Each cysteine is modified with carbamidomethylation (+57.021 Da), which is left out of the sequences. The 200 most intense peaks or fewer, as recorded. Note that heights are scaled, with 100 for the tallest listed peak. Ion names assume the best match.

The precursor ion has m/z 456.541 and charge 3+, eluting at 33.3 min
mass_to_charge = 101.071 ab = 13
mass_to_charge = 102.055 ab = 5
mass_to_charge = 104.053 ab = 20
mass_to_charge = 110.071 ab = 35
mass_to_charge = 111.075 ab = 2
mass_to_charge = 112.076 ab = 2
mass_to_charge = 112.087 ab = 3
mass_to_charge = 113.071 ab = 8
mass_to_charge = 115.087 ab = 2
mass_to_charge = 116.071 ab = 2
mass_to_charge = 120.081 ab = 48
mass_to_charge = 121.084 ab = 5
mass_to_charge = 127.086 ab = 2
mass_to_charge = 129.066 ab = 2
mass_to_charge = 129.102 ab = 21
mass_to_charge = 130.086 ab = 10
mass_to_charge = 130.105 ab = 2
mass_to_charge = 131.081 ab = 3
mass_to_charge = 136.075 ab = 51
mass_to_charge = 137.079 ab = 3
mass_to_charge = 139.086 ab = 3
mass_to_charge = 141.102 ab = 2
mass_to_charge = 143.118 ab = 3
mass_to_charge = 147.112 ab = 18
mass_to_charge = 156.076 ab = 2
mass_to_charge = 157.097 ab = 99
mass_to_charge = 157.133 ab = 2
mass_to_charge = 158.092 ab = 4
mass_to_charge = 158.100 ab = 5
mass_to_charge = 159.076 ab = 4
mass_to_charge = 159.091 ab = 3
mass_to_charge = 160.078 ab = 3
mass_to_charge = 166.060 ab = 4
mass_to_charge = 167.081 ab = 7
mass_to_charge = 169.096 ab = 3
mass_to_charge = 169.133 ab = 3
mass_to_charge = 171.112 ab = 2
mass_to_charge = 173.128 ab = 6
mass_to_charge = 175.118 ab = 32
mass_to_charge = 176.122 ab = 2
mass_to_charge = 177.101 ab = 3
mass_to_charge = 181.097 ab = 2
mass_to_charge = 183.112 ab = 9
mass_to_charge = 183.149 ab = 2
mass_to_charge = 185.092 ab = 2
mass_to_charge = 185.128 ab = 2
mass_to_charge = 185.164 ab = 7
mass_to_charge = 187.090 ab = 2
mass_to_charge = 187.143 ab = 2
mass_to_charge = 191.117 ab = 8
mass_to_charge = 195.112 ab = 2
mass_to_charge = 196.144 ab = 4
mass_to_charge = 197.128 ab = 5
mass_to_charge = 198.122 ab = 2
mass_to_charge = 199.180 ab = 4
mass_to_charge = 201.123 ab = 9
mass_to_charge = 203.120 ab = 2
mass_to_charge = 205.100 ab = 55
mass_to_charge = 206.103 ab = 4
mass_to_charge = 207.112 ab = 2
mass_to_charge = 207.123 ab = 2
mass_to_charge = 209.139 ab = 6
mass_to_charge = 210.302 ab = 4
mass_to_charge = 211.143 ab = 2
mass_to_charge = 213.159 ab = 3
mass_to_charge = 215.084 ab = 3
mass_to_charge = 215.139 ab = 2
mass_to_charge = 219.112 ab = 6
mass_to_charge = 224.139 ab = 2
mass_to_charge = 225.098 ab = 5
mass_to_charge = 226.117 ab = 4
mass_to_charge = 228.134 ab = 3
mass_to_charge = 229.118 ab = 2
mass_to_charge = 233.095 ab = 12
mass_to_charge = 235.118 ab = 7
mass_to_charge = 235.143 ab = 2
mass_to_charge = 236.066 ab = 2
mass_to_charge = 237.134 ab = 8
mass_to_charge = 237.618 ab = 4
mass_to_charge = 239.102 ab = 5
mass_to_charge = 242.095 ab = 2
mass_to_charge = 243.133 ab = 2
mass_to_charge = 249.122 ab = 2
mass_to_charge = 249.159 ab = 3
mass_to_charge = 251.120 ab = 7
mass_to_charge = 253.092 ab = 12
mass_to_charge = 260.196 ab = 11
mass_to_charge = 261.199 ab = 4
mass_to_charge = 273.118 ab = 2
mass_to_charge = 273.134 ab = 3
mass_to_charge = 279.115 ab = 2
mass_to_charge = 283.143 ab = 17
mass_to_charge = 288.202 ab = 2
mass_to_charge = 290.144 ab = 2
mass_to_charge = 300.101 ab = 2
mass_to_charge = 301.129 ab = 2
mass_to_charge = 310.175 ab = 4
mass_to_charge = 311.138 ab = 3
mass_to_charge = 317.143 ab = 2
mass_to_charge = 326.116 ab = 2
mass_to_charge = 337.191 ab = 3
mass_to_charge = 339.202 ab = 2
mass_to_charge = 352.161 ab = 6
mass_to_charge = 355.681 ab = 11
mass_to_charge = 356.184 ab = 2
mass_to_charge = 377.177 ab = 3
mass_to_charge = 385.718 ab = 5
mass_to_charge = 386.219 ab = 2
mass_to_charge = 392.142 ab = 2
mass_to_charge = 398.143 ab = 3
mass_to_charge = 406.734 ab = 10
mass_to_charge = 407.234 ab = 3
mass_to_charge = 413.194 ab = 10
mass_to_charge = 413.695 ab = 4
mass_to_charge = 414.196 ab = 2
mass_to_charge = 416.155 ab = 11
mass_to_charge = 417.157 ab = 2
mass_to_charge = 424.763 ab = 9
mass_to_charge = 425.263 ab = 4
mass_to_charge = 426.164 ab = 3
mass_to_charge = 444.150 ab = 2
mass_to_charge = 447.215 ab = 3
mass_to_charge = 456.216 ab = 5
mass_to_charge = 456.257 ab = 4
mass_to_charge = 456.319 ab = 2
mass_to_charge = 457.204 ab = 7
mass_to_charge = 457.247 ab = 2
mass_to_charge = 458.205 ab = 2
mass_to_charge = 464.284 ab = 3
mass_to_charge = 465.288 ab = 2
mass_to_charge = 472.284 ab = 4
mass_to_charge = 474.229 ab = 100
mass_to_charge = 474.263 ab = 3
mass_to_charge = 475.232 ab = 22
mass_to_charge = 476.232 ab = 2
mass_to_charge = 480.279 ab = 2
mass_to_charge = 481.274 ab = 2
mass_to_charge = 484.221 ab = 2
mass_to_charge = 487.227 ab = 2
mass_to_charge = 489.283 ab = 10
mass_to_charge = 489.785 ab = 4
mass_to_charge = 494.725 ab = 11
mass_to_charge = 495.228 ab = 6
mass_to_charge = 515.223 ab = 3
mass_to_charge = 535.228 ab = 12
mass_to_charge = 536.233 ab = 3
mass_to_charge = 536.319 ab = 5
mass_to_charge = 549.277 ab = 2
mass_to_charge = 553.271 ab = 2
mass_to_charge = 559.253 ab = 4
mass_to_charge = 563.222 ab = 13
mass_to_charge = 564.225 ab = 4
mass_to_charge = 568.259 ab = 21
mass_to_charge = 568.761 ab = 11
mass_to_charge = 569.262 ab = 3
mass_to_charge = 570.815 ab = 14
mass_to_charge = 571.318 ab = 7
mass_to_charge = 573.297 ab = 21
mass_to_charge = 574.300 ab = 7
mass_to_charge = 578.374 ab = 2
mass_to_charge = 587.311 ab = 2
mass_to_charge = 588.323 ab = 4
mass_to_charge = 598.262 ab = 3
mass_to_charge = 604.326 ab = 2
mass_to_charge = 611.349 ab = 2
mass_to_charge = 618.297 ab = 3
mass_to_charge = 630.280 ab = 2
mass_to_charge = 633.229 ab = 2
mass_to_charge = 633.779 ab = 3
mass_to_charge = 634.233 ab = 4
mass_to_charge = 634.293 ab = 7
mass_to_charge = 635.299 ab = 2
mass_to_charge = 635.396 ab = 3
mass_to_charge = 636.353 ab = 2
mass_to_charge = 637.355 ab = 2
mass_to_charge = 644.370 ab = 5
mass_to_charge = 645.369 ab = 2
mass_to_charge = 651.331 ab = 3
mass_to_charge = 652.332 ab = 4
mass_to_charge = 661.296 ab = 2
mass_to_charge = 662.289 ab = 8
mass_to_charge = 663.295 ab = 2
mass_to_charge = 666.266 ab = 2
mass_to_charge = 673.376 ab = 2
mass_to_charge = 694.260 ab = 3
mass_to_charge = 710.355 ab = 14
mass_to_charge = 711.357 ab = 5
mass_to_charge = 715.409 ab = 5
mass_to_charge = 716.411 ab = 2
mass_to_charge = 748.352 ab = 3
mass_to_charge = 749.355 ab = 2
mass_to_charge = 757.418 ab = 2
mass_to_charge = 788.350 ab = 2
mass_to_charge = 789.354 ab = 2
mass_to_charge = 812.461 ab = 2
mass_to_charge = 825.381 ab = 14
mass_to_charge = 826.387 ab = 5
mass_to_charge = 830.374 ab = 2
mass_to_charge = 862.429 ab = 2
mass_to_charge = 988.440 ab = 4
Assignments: 175.118 is y1, 290.144 is y2, 377.177 is y3, 474.229 is y4, 237.618 is y4++, 573.297 is y5, 710.355 is y6, 355.681 is y6++, 825.381 is y7, 413.194 is y7++, 988.440 is y8, 494.725 is y8++, 568.259 is y9++, 633.779 is y10++, 233.095 is b2, 158.092 is y1-NH3, 273.118 is y2-NH3, 456.216 is y4-H2O, 559.253 is y9-H2O++, 215.084 is b2-H2O, 205.100 is a2, 157.097 is internal PS-CO, 167.081 is internal PS-H2O, 169.133 is internal VP-CO, 185.092 is internal PS, 197.128 is internal VP, 209.139 is internal HV-CO, 225.098 is internal DH-CO, 237.134 is internal HV, 251.120 is internal MF-CO, 253.092 is internal DH, 279.115 is internal MF, 283.143 is internal FY-CO, 311.138 is internal FY, 352.161 is internal DHV, 416.155 is internal YDH, 426.164 is internal FYD, 515.223 is internal YDHV, 563.222 is internal FYDH, 104.053 is M immonium, 110.071 is H immonium, 112.087 is R-NH3 immonium, 120.081 is F immonium, 136.075 is Y immonium, 111.075 is H immonium isotope, 121.084 is F immonium isotope, 137.079 is Y immonium isotope, 158.100 is internal PS-CO isotope, 176.122 is y1 isotope, 206.103 is a2 isotope, 356.184 is y6++ isotope, 413.695 is y7++ isotope, 414.196 is y7++ 2nd isotope, 417.157 is internal YDH isotope, 475.232 is y4 isotope, 476.232 is y4 2nd isotope, 495.228 is y8++ isotope, 564.225 is internal FYDH isotope, 568.761 is y9++ isotope, 569.262 is y9++ 2nd isotope, 574.300 is y5 isotope, 711.357 is y6 isotope, 826.387 is y7 isotope
What it could be: {"TMFYDHVPSDR": "secure, 99%"}
Modifications: none
Elemental formula: C60H86N16O19S
Theoretical neutral mass: 1366.5976 Da
Intensity explained: 61%
Source protein: Uncharacterized protein LOC116293809 (LOC116293809, A0A6P8HL71)
Precursor neutral mass: 1366.601 Da

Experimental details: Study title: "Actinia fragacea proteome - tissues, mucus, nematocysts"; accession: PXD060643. Species sampled: Actinia fragacea. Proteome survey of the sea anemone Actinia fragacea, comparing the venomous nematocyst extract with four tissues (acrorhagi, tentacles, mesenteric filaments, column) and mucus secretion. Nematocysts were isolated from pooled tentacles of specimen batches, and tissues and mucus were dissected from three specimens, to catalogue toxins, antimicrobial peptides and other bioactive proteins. Sample conditions: material: nematocysts; extract: SDT buffer protein extract, trypsin digest. Digest: trypsin. Mass spectrometer used: Q Exactive HF.